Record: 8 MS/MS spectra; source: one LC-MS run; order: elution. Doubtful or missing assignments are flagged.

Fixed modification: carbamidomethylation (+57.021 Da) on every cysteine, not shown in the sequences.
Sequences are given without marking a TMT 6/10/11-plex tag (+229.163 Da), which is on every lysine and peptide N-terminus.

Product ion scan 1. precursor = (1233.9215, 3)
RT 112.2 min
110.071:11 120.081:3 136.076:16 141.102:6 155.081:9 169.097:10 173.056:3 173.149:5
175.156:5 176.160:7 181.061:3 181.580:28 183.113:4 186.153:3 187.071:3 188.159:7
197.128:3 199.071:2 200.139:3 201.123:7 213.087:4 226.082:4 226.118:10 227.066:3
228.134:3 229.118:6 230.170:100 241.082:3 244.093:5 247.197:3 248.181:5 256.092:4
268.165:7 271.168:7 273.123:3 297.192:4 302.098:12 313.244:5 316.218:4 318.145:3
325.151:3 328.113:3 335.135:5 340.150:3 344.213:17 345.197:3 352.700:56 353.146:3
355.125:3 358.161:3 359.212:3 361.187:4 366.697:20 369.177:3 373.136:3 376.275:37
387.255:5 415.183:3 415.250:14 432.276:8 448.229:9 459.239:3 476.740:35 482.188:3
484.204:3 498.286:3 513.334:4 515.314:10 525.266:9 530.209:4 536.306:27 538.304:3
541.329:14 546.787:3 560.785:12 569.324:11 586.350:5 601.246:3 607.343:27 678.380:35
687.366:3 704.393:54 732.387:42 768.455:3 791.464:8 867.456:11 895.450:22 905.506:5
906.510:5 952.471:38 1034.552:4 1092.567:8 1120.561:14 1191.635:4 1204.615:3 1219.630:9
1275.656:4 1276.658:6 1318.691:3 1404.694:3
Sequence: NAM[+15.9949]AYYGPAVVTANGELDIEAS[+79.9663]TENIAACK at M+2
Estimated probability: 35%
Close rivals: NAM[+15.9949]AYYGPAVVTANGELDIEAST[+79.9663]ENIAACK at M+2 (20%); NAM[+15.9949]AY[+79.9663]YGPAVVTAN[+0.9840]GELDIEASTENIAACK at M+1 (15%); NAM[+15.9949]AY[+79.9663]YGPAVVTANGELDIEASTENIAACK at M+2 (10%)
Peaks accounted for for the leading candidate: 136.076 (imm Y), 226.118 (internal-GPA), 230.170 (intact tag), 268.165 (internal-PAV), 316.218 (a1), 318.145 (internal-YGP), 340.150 (internal-ELD-18), 344.213 (b1), 358.161 (internal-ELD), 376.275 (y1), 387.255 (a2), 415.183 (internal-GELD), 415.250 (b2), 498.286 (b3-64), 536.306 (y2), 569.324 (b4-64), 607.343 (y3), 678.380 (y4), 732.387 (b5-64), 791.464 (y5), 895.450 (b6-64), 905.506 (y6), 906.510 (y6 13C), 952.471 (b7-64), 1034.552 (y7), 1120.561 (b9-64), 1204.615 (y9-98), 1219.630 (b10-64), 1275.656 (y10-98), 1276.658 (y10-98 13C), 1318.691 (b11-64), 1404.694 (y11-98)

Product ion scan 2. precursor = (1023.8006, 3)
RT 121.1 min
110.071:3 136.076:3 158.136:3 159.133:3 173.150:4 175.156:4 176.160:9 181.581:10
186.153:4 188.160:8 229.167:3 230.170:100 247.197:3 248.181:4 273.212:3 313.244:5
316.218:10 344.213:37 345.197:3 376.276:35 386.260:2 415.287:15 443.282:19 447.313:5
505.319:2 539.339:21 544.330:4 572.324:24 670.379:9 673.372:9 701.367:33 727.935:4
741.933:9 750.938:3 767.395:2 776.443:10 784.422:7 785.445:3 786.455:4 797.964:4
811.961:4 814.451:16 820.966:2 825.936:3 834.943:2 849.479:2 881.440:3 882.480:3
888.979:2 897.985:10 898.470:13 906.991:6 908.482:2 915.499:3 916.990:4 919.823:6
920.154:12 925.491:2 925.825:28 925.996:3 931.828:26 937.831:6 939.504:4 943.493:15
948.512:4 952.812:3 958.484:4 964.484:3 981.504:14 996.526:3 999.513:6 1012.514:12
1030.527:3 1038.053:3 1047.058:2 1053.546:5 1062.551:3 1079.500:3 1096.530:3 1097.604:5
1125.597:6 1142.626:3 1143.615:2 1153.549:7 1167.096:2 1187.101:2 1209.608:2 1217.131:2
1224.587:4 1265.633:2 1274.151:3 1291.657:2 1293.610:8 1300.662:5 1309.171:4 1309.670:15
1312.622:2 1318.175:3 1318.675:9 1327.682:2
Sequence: unknown

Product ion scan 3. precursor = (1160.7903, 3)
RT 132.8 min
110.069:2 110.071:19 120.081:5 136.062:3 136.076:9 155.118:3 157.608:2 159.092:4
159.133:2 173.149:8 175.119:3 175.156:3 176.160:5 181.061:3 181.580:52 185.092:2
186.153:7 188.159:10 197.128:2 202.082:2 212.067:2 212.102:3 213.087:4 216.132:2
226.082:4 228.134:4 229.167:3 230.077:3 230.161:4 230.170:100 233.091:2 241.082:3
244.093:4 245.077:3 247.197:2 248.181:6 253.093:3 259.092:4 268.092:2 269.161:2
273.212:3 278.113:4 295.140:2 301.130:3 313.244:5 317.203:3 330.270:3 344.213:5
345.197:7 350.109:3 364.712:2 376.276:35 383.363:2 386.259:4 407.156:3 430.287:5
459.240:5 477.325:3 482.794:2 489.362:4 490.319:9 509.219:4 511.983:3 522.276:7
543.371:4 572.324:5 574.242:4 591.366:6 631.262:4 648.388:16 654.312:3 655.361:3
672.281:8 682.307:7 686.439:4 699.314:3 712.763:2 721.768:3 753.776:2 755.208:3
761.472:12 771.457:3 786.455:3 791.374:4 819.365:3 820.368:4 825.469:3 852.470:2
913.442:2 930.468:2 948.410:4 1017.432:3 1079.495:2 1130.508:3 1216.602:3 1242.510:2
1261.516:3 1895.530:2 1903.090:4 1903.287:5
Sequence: YECHES[+79.9663]ENT[+79.9663]VS[+79.9663]S[+79.9663]NNYENIIGTNK
Estimated probability: 25%
Close rivals: YECHES[+79.9663]ENTVS[+79.9663]S[+79.9663]NNY[+79.9663]ENIIGTNK (20%); YECHES[+79.9663]ENT[+79.9663]VS[+79.9663]SNNY[+79.9663]ENIIGTNK (20%); YECHES[+79.9663]ENT[+79.9663]VSS[+79.9663]NNY[+79.9663]ENIIGTNK (20%)
Positional isomers that this scan does not fully resolve.
Peaks accounted for for the leading candidate: 110.071 (imm H), 136.076 (imm Y), 230.170 (intact tag), 376.276 (y1), 407.156 (internal-NYE), 490.319 (y2), 509.219 (b6-98^2+), 522.276 (b2), 591.366 (y3), 648.388 (y4), 654.312 (a3), 682.307 (b3), 761.472 (y5), 791.374 (a4), 819.365 (b4), 948.410 (b5), 1017.432 (b6-98)

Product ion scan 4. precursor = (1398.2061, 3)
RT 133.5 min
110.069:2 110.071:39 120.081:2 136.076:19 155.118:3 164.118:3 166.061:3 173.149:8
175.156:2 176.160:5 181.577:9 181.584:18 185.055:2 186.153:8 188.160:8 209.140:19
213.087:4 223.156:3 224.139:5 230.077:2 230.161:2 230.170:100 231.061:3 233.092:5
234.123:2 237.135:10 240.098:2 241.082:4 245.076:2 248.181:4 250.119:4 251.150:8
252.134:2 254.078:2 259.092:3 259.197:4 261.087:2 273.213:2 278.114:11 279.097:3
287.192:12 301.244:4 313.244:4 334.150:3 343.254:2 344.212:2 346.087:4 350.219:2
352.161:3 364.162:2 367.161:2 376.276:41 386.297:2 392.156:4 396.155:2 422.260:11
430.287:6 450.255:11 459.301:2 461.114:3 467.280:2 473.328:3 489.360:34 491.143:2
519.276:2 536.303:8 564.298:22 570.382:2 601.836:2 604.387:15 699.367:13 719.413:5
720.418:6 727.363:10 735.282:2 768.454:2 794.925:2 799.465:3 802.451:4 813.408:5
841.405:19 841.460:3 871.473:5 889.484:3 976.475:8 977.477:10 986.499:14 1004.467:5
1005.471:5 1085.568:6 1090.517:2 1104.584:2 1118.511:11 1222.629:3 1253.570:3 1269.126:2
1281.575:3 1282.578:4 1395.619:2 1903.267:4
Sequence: GYNYNYNYNYDDDDDDS[+79.9663]S[+79.9663]IIHVDS[+79.9663]M[+15.9949]DDLK
Estimated probability: 30%
Close rivals: GYNYNYNYNY[+79.9663]DDDDDDS[+79.9663]SIIHVDS[+79.9663]M[+15.9949]DDLK (20%); GYNYNYNYNY[+79.9663]DDDDDDSS[+79.9663]IIHVDS[+79.9663]M[+15.9949]DDLK (20%); GYNYNYNYNY[+79.9663]DDDDDDS[+79.9663]S[+79.9663]IIHVDSM[+15.9949]DDLK (15%)
Positional isomers that this scan does not fully resolve.
Peaks accounted for for the leading candidate: 110.071 (imm H), 136.076 (imm Y), 230.170 (intact tag), 259.197 (a1), 287.192 (b1), 346.087 (internal-DDD), 350.219 (internal-IHV), 352.161 (internal-HVD), 376.276 (y1), 392.156 (internal-NYN), 422.260 (a2), 450.255 (b2), 461.114 (internal-DDDD), 489.360 (y2), 536.303 (a3), 564.298 (b3), 604.387 (y3), 699.367 (a4), 719.413 (y4), 727.363 (b4), 802.451 (y5-64), 813.408 (a5), 841.405 (b5), 976.475 (a6), 1004.467 (b6), 1005.471 (b6 13C), 1090.517 (a7), 1118.511 (b7), 1281.575 (b8), 1282.578 (b8 13C), 1395.619 (b9)

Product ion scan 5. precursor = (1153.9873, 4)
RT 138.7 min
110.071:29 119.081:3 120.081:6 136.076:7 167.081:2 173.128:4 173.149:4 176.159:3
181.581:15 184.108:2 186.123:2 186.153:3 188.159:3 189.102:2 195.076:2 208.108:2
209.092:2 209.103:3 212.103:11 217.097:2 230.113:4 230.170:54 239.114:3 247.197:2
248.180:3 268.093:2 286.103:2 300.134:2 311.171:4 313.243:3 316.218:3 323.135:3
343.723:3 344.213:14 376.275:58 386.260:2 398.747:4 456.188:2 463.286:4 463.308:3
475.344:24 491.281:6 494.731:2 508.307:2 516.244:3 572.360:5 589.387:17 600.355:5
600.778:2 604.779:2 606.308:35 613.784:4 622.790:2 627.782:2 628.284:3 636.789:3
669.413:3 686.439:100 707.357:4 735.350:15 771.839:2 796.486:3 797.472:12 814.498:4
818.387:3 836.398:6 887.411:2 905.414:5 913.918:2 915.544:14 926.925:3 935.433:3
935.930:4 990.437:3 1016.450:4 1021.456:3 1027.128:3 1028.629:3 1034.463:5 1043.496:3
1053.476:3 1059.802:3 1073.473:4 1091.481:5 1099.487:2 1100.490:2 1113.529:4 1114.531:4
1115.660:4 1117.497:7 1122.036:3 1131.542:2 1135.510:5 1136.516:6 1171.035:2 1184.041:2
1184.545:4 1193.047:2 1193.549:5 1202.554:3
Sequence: NFDETS[+79.9663]ETHAES[+79.9663]ATRPFGVDGY[+79.9663]S[+79.9663]SESFSITQPNVK
Estimated probability: 30%
Close rivals: NFDETS[+79.9663]ETHAES[+79.9663]ATRPFGVDGY[+79.9663]SS[+79.9663]ESFSITQPNVK (30%); NFDETS[+79.9663]ETHAES[+79.9663]ATRPFGVDGY[+79.9663]SSES[+79.9663]FSITQPNVK (25%)
Positional isomers that this scan does not fully resolve.
Peaks accounted for for the leading candidate: 110.071 (imm H), 120.081 (imm F), 136.076 (imm Y), 184.108 (internal-PN-28), 209.103 (internal-HA), 212.103 (internal-PN), 230.113 (internal-TQ), 230.170 (intact tag), 239.114 (internal-TH), 311.171 (internal-PNV), 316.218 (a1), 343.723 (y4^2+), 344.213 (b1), 376.275 (y1), 463.286 (a2), 475.344 (y2), 491.281 (b2), 516.244 (internal-PFGVD), 572.360 (y3-17), 589.387 (y3), 606.308 (b3), 636.789 (b9-98^2+), 669.413 (y4-17), 686.439 (y4), 707.357 (a4), 735.350 (b4), 797.472 (y5-17), 814.498 (y5), 818.387 (b5-18), 836.398 (b5), 905.414 (b6-98), 915.544 (y6), 1028.629 (y7), 1034.463 (b7-98), 1115.660 (y8), 1135.510 (b8-98), 1136.516 (b8-98 13C)

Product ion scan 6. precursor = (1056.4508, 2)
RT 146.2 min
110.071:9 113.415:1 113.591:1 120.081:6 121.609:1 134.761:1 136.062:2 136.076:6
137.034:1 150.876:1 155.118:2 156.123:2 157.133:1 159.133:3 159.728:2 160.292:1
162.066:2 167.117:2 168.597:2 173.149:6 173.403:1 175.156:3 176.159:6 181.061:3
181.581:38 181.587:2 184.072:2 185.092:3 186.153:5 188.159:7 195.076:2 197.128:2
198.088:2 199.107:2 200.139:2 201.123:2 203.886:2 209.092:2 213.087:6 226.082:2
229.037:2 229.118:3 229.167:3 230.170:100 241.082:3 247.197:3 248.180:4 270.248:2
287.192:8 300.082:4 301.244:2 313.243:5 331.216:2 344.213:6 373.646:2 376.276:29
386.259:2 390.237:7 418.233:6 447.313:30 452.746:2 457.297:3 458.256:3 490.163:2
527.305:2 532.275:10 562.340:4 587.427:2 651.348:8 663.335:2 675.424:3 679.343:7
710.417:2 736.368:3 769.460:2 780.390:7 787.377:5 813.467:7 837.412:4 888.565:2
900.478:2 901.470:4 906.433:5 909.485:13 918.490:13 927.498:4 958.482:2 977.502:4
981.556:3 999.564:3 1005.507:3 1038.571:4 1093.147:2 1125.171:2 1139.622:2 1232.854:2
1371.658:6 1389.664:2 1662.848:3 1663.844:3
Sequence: GMNFTGS[+79.9663]VS[+79.9663]S[+79.9663]LDAK
Estimated probability: 98%
Mods: phosphorylation on S7, phosphorylation on S9 and phosphorylation on S10
Chemical formula: C75[13C]8H139N18[15N]2O35P3S
Monoisotopic mass: 2110.8854 Da
Intensity explained: 45%
Backbone bonds with an ion: 10 of 13
Peaks accounted for: 120.081 (imm F), 230.170 (intact tag), 287.192 (b1), 376.276 (y1), 390.237 (a2), 418.233 (b2), 447.313 (y2), 532.275 (b3), 562.340 (y3), 651.348 (a4), 675.424 (y4), 679.343 (b4), 780.390 (b5), 837.412 (b6), 906.433 (b7-98), 1005.507 (b8-98)

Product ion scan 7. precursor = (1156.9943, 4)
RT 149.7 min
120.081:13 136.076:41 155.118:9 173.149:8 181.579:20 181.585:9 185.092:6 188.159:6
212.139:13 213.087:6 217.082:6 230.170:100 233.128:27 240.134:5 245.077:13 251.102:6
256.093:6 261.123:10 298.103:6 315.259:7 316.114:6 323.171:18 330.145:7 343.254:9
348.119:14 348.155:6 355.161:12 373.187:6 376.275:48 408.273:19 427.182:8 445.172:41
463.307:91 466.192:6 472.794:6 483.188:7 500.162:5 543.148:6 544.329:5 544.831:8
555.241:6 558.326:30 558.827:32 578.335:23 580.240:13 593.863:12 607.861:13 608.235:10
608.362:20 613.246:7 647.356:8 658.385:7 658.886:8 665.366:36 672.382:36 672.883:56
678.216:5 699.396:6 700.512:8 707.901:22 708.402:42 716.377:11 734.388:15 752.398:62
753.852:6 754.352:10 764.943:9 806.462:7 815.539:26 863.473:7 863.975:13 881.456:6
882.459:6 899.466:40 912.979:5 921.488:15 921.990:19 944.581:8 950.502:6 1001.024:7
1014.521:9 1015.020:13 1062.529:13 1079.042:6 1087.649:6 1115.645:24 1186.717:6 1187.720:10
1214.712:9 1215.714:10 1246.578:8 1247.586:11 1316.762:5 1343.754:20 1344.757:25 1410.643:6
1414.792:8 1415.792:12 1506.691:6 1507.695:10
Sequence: LKDEGNVEALT[+79.9663]DDGEEGS[+79.9663]IDEADPYS[+79.9663]DYFSSDSK
Estimated probability: 95%
Mods: phosphorylation on T11, phosphorylation on S18 and phosphorylation on S26
Chemical formula: C179[13C]12H292N40[15N]3O83P3
Monoisotopic mass: 4623.9477 Da
Intensity explained: 68%
Backbone bonds with an ion: 15 of 33
Peaks accounted for: 120.081 (imm F), 136.076 (imm Y), 185.092 (internal-DP-28), 213.087 (internal-DP), 217.082 (internal-DE-28), 230.170 (intact tag), 233.128 (internal-PY-28), 245.077 (internal-DE), 261.123 (internal-PY), 298.103 (internal-GEE-18), 315.259 (a1), 316.114 (internal-GEE), 343.254 (b1), 376.275 (y1), 408.273 (b3^2+), 463.307 (y2), 472.794 (b4^2+), 543.148 (internal-DPYS[+79.9663]), 558.326 (b6^2+), 558.827 (b6^2+ 13C), 578.335 (y3), 607.861 (b7^2+), 647.356 (y4-18), 665.366 (y4), 672.382 (b8^2+), 672.883 (b8^2+ 13C), 700.512 (b2), 707.901 (b9^2+), 734.388 (y5-18), 752.398 (y5), 753.852 (y11-98^2+), 754.352 (y11-98^2+ 13C), 815.539 (b3), 863.473 (b12-98^2+), 863.975 (b12-98^2+ 13C), 881.456 (y6-18), 882.459 (y6-18 13C), 899.466 (y6), 944.581 (b4), 1062.529 (y7), 1087.649 (a6), 1115.645 (b6), 1186.717 (a7), 1214.712 (b7), 1215.714 (b7 13C), 1246.578 (y9-98), 1247.586 (y9-98 13C), 1343.754 (b8), 1344.757 (b8 13C), 1414.792 (b9), 1415.792 (b9 13C), 1506.691 (y11-98), 1507.695 (y11-98 13C)

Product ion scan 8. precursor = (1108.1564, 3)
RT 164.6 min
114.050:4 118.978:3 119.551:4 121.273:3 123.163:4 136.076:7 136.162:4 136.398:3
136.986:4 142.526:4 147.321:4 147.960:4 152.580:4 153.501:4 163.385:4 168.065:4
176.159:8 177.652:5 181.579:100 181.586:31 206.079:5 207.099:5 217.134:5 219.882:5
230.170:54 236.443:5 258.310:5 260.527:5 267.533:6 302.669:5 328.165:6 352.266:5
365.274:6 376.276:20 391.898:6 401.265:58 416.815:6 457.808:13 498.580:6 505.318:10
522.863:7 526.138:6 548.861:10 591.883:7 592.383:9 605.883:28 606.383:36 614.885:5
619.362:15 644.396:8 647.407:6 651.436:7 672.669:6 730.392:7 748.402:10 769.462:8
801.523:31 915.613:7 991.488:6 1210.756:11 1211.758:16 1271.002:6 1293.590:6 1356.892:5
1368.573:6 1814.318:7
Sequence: VKDILS[+79.9663]NPFT[+79.9663]TS[+79.9663]S[+79.9663]YNEENEK
Estimated probability: 10%
Close rivals: VKDILS[+79.9663]NPFTT[+79.9663]S[+79.9663]S[+79.9663]YNEENEK (10%); VKDILS[+79.9663]NPFTTS[+79.9663]S[+79.9663]Y[+79.9663]NEENEK (10%); VKDILS[+79.9663]NPFT[+79.9663]T[+79.9663]S[+79.9663]SYNEENEK (10%)
Positional isomers that this scan does not fully resolve.
Peaks accounted for for the leading candidate: 136.076 (imm Y), 230.170 (intact tag), 376.276 (y1), 401.265 (b3^2+), 457.808 (b4^2+), 505.318 (y2), 548.861 (b6-98^2+), 605.883 (b7-98^2+), 606.383 (b7-98^2+ 13C), 619.362 (y3), 730.392 (y4-18), 748.402 (y4), 801.523 (b3), 991.488 (y6), 1210.756 (b7-98), 1211.758 (b7-98 13C)

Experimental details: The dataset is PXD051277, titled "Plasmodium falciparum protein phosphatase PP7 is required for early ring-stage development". Source organism: Plasmodium falciparum 3D7. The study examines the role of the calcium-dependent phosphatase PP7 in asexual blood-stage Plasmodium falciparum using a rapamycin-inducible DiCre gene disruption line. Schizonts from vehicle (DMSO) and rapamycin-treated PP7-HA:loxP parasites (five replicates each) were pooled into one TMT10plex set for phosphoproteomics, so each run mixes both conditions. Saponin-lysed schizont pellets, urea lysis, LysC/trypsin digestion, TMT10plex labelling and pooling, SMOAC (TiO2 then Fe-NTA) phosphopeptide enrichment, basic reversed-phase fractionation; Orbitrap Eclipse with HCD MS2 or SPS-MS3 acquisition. Experimental condition: strain: 3D7 DiCre PP7-HA:loxP; material: schizonts (saponin-lysed parasite pellet); medium: RPMI 1640 with Albumax II in human erythrocytes; extract: SMOAC phosphopeptide enrichment, basic reversed-phase fractionation; tmt channels: vehicle (DMSO) vs rapamycin-induced PP7 disruption, 5 each; fraction: fraction 4. Proteins were proteolysed with trypsin. Fragmentation: HCD; instrument: Orbitrap Eclipse.